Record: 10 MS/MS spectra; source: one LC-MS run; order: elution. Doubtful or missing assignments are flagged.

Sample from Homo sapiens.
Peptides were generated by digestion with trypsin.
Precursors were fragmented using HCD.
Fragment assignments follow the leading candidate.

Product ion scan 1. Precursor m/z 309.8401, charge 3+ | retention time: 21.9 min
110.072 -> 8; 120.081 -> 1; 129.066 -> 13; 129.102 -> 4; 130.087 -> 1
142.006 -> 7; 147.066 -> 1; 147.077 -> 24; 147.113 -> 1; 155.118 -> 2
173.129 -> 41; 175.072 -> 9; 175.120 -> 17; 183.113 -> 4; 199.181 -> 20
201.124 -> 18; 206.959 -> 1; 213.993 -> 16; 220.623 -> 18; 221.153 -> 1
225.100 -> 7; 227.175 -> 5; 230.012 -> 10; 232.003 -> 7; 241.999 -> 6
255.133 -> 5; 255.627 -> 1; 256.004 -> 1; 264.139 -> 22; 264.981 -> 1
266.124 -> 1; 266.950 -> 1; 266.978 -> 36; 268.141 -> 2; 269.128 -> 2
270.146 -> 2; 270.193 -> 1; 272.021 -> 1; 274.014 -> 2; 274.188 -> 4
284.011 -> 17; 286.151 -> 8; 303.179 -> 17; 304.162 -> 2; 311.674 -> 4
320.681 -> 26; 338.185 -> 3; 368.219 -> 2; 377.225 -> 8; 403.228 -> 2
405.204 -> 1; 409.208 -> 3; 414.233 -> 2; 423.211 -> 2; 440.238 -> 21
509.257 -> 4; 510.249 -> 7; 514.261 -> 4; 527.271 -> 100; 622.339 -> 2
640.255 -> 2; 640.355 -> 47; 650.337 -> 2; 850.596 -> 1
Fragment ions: H immonium (110.072); a2 (147.077); internal-SL-CO (173.129); b2 (175.072); y1 (175.120); internal-SL-H2O (183.113); internal-LL-CO (199.181); internal-SL (201.124); y3^2 (220.623); internal-SH (225.100); internal-LL (227.175); y4-H2O^2 (255.133); y4-NH3^2 (255.627); y4^2 (264.139); internal-HQ (266.124); b3-H2O (270.146); y2-NH3 (286.151); y2 (303.179); precursor-NH3^3 (304.162); y5-H2O^2 (311.674); y5^2 (320.681); internal-LSH (338.185); y6-H2O^2 (368.219); y6^2 (377.225); y3-NH3 (423.211); y3 (440.238); y4-H2O (509.257); y4-NH3 (510.249); y4 (527.271); y5-H2O (622.339); y5 (640.355)
Top candidate: SSLLSHQR (probable, 90%); else SSLISHQR (unlikely, 10%)
I/L variants: identical fragment masses.
Mass error: +5.5 ppm
Bond coverage: 6 of 7

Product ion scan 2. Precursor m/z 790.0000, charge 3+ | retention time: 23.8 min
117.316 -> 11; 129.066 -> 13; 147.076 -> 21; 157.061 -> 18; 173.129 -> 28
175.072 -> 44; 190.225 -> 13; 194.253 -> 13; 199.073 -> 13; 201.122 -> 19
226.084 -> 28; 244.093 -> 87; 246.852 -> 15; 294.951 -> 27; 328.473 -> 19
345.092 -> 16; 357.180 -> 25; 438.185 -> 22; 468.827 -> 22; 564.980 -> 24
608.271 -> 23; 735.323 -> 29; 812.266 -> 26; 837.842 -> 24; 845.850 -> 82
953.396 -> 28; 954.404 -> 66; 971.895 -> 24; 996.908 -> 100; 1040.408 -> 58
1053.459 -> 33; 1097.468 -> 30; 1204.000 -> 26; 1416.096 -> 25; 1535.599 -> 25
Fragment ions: a2 (147.076); b2-H2O (157.061); internal-SL-CO (173.129); b2 (175.072); internal-SL (201.122); b3-H2O (244.093); b4-H2O (357.180); y6 (735.323); y15^2 (845.850); y8 (953.396); y8 isotope (954.404); y18^2 (996.908); y9 (1040.408); y19^2 (1053.459)
Top candidate: SSSLSNTPHASEESSMDEEQSK via the M+1 peak (possible, 50%); else SSSLSN[+0.9840]TPHASEESSMDEEQSK (possible, 40%)
The 1 Da shift has two readings: isotope or deamidation.

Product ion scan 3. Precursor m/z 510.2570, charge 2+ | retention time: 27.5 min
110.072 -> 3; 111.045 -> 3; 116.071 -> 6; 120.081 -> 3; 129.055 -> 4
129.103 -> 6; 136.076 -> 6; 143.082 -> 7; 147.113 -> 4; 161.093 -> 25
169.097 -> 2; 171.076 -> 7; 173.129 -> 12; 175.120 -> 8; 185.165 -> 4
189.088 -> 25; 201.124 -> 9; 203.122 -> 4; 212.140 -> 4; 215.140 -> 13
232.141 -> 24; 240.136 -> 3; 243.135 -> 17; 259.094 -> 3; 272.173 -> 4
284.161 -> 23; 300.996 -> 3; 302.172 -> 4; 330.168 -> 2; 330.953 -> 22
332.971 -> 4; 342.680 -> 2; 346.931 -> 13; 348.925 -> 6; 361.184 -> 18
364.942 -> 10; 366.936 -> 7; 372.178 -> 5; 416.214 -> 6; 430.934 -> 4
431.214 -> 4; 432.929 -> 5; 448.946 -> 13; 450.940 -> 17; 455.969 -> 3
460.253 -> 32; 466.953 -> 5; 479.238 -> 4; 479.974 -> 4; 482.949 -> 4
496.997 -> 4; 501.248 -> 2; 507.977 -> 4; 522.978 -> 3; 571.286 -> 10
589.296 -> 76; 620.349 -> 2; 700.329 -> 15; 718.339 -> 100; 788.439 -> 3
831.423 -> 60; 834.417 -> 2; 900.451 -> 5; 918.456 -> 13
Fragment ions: a2 (161.093); b2-H2O (171.076); internal-SL-CO (173.129); y1 (175.120); b2 (189.088); internal-SL (201.124); internal-LE-CO (215.140); y2 (232.141); internal-LE (243.135); internal-EE (259.094); b3-H2O (284.161); b3 (302.172); internal-SLE (330.168); y3 (361.184); internal-LEE (372.178); y7^2 (416.214); b4 (431.214); y4 (460.253); precursor-H2O^2 (501.248); y5-H2O (571.286); y5 (589.296); y6-H2O (700.329); y6 (718.339); y7 (831.423); y8-H2O (900.451); y8 (918.456)
Top candidate: TSLEEVEGR (confident, 99%)
Mass error: +6.2 ppm
Bond coverage: 8 of 8

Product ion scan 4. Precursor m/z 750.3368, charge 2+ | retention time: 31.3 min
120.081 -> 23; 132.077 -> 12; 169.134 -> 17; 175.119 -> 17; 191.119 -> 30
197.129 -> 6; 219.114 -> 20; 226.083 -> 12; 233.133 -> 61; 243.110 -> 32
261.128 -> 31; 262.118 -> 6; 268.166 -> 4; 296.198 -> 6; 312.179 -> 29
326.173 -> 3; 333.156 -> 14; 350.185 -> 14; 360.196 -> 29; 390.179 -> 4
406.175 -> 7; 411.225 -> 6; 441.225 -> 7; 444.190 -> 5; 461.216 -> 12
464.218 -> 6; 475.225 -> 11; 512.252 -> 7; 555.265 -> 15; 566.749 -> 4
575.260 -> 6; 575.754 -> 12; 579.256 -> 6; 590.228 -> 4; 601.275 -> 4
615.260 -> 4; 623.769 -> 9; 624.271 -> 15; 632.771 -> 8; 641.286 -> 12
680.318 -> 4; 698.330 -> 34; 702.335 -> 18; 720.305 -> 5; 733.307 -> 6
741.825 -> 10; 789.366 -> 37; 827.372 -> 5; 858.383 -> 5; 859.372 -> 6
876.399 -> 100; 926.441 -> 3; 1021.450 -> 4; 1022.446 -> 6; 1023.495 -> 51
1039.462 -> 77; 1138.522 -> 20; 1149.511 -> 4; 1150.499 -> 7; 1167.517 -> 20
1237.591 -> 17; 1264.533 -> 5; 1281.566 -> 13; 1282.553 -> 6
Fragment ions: F immonium (120.081); y1 (175.119); a2 (191.119); b2 (219.114); internal-NQ (243.110); internal-FN (262.118); y2 (312.179); b3 (333.156); internal-FNQ (390.179); internal-NQY (406.175); y3 (441.225); b4-NH3 (444.190); b4 (461.216); y4 (555.265); y9-H2O^2 (575.260); y9-NH3^2 (575.754); y10-NH3^2 (632.771); y10^2 (641.286); y5 (702.335); precursor-NH3^2 (741.825); y6 (789.366); y7-H2O (858.383); y7-NH3 (859.372); y7 (876.399); y8-H2O (1021.450); y8 (1039.462); y9-H2O (1149.511); y9-NH3 (1150.499); y9 (1167.517); y10-NH3 (1264.533); y10 (1281.566)
Top candidate: AFNQYSSFNEHR (probable, 90%)
Mass error: +0.1 ppm
Bond coverage: 10 of 11

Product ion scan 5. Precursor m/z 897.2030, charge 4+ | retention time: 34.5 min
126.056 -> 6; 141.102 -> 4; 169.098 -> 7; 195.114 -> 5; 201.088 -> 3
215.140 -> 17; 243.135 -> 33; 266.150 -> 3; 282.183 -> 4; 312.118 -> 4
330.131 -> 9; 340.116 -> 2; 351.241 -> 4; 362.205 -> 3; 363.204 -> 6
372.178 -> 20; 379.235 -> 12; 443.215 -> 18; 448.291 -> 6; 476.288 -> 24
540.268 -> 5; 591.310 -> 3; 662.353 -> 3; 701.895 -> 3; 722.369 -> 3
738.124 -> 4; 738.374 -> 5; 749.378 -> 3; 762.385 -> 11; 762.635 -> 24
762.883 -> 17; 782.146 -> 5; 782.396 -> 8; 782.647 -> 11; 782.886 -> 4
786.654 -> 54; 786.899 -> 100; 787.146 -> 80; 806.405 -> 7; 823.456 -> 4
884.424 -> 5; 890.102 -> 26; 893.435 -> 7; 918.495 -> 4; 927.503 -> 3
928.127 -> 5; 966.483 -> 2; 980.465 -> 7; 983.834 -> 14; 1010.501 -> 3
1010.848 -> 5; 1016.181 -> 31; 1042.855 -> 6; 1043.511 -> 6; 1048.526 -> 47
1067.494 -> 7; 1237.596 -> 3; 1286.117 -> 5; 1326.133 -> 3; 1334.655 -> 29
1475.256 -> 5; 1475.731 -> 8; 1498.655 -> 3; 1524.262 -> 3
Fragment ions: a2 (215.140); b2 (243.135); internal-APP (266.150); internal-PAL (282.183); internal-EEA-H2O (312.118); internal-EEA (330.131); y3 (362.205); internal-APPP (363.204); b3 (372.178); internal-PPAL (379.235); b4 (443.215); internal-PPPAL (476.288); b5 (540.268); y5 (591.310); y6 (662.353); y7 (749.378); y8 (806.405); y26^3 (890.102); y9 (893.435); b9 (918.495); y10 (980.465); y29^3 (983.834); y30^3 (1016.181); y31^3 (1048.526); y11 (1067.494); y24^2 (1237.596); y25^2 (1286.117); y26-NH3^2 (1326.133); y26^2 (1334.655); y29^2 (1475.256); y15 (1498.655)
Top candidate: LEEAPPPALPPPPRPVADKDTSNESSSGSATQNTK (confident, 99%)
Mass error: +6.5 ppm
Bond coverage: 17 of 34

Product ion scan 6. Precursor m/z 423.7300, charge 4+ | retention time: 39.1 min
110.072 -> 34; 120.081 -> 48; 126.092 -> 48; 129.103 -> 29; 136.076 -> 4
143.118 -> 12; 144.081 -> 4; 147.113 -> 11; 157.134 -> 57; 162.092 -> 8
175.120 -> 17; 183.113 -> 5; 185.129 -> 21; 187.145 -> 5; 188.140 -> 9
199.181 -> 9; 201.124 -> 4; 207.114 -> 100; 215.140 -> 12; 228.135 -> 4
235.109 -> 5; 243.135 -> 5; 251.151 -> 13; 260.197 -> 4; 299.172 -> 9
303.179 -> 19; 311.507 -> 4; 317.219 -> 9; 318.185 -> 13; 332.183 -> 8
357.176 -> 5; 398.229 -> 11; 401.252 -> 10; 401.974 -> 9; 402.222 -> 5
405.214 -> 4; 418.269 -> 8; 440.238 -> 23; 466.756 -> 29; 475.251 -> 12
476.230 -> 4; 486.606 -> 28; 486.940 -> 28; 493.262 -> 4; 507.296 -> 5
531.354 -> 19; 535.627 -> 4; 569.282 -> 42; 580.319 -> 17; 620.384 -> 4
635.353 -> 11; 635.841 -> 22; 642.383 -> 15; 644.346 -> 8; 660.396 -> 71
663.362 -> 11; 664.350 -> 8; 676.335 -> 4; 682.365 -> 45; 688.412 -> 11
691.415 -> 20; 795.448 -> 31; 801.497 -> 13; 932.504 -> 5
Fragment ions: H immonium (110.072); F immonium (120.081); y1 (175.120); y2 (303.179); y7^3 (311.507); y6^2 (398.229); b3 (405.214); y3 (440.238); y7^2 (466.756); y4 (569.282); y9^2 (580.319); y10-H2O^2 (635.353); y10-NH3^2 (635.841); y10^2 (644.346); y5-H2O (664.350); y5 (682.365); y6 (795.448); y7 (932.504)
Top candidate: [+42.0106]-SFKQNLHLIEHQR (probable, 90%)
Mass error: +0.3 ppm
Bond coverage: 9 of 12

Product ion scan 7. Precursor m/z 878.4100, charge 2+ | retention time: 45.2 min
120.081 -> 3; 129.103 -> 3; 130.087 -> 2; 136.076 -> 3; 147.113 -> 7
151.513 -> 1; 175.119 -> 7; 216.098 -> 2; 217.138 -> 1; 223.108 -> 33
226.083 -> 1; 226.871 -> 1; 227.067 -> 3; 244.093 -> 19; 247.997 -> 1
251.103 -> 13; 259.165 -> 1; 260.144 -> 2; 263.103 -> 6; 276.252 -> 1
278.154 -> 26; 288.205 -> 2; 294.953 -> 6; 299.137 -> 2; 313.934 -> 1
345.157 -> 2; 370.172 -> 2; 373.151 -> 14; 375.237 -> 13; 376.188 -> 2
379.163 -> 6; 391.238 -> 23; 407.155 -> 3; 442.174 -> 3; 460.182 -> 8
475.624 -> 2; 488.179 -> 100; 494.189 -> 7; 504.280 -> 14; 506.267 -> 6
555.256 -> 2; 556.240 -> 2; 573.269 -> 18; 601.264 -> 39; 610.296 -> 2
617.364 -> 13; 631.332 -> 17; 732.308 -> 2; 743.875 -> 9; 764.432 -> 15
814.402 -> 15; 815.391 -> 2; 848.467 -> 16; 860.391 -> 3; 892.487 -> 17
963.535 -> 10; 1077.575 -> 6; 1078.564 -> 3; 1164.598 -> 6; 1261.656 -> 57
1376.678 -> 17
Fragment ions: F immonium (120.081); Y immonium (136.076); y1 (175.119); internal-QD-CO (216.098); a2 (223.108); internal-QD (244.093); b2 (251.103); y2 (288.205); internal-PSN (299.137); internal-PSNA (370.172); y3 (375.237); b3 (379.163); internal-YQD (407.155); b4 (494.189); y4 (504.280); y5 (617.364); y11^2 (631.332); y13-H2O^2 (743.875); y6 (764.432); y7 (892.487); y8 (963.535); y9 (1077.575); y10 (1164.598); y11 (1261.656); y12 (1376.678)
Top candidate: SYQDPSNAQFLESIR via the M+1 peak (probable, 90%)
Bond coverage: 13 of 14

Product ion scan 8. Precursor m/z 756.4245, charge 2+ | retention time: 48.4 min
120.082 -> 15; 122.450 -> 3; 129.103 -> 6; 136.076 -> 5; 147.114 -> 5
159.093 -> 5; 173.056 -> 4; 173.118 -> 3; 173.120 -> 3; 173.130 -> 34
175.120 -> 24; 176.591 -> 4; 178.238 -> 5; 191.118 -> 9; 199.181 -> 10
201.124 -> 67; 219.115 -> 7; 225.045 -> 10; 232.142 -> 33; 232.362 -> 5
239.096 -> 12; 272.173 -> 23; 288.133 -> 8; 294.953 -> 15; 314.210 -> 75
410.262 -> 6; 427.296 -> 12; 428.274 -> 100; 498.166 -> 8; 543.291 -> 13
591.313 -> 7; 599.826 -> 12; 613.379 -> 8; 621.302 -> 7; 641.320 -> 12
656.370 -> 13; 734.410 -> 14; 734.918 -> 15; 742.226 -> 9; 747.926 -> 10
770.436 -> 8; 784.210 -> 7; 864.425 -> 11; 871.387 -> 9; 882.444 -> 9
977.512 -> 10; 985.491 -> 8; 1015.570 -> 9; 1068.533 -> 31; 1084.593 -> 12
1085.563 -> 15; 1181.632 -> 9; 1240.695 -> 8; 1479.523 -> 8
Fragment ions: W immonium (159.093); a2 (173.130); y1 (175.120); b2 (201.124); y2 (272.173); b3 (314.210); b4 (427.296); y3 (428.274); y8^2 (543.291); y9-NH3^2 (591.313); y9^2 (599.826); b5 (613.379); y10^2 (656.370); precursor-NH3^2 (747.926); y6 (770.436); y7-NH3 (882.444); y8-NH3 (1068.533); b9 (1084.593); y8 (1085.563); y9-NH3 (1181.632); b10 (1240.695)
Top candidate: TVLIWENLDRPR (confident, 99%)
Mass error: +5.8 ppm
Bond coverage: 8 of 11

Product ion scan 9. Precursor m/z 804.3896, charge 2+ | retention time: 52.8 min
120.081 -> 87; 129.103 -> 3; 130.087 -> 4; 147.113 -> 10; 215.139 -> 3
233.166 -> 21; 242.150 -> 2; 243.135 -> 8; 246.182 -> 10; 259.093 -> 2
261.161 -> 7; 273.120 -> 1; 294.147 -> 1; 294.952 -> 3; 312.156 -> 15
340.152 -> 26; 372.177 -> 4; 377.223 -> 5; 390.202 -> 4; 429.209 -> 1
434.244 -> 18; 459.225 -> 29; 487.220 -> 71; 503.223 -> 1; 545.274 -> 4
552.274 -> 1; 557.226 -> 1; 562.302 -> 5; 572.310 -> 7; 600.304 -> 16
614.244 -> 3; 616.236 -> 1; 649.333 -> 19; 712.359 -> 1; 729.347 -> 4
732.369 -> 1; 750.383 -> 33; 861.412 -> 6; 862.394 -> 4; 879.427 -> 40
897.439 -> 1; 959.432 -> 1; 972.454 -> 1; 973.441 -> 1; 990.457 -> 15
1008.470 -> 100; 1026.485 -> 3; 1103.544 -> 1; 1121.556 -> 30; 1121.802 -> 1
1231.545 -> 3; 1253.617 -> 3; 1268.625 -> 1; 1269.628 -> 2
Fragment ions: F immonium (120.081); y1-H2O (129.103); y1-NH3 (130.087); y1 (147.113); internal-IE-CO (215.139); internal-IF-CO (233.166); internal-IE (243.135); y2 (246.182); internal-EE (259.093); internal-IF (261.161); internal-SQG (273.120); a3 (312.156); b3 (340.152); internal-IEE (372.177); y3 (377.223); internal-FIE (390.202); y4 (434.244); a4 (459.225); b4 (487.220); y5-NH3 (545.274); y10-H2O^2 (552.274); y5 (562.302); a5 (572.310); b5 (600.304); y6 (649.333); b6 (729.347); y7-H2O (732.369); y7 (750.383); y8-H2O (861.412); y8-NH3 (862.394); y8 (879.427); b8 (959.432); y9-H2O (990.457); y9 (1008.470); y10-H2O (1103.544); y10 (1121.556); b11 (1231.545); y11 (1268.625)
Top candidate: [-17.0265]-QDIFIEETSQGMVK (confident, 99%)
Mass error: +6.1 ppm
Bond coverage: 11 of 13

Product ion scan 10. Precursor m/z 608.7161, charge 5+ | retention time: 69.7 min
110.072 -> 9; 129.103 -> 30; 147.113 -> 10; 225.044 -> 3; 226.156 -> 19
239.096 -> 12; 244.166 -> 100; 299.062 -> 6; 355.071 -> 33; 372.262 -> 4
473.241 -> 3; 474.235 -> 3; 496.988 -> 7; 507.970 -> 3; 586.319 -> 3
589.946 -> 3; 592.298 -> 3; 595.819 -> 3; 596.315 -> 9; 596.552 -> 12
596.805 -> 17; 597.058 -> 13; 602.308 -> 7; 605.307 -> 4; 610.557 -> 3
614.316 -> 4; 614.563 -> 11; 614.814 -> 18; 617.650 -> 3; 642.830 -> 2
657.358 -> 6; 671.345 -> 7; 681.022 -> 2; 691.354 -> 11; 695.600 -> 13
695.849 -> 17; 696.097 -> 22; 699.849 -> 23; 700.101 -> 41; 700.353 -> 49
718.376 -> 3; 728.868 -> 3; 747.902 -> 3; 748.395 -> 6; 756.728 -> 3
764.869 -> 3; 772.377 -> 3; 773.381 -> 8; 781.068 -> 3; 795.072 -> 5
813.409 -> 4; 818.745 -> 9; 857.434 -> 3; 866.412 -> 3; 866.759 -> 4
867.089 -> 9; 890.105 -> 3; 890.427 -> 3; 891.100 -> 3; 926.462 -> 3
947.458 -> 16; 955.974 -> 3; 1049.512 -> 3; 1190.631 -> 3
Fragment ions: H immonium (110.072); y1-H2O (129.103); y1 (147.113); y2-H2O (226.156); y2 (244.166); b5 (473.241); b6 (586.319); y11^2 (595.819); precursor-NH3^5 (605.307); b12-NH3^2 (614.316); y6 (657.358); b13^2 (691.354); b7 (700.353); b14^2 (747.902); b21^3 (756.728); y14-NH3^2 (764.869); y7 (772.377); y14^2 (773.381); b22^3 (795.072); b15^2 (813.409); b23^3 (818.745); y26^3 (947.458); y17^2 (955.974); y11 (1190.631)
Top candidate: KASEGLNSTLKDHIMSHPALHDALNDPK (confident, 99%)
Mass error: +6.5 ppm
Bond coverage: 14 of 27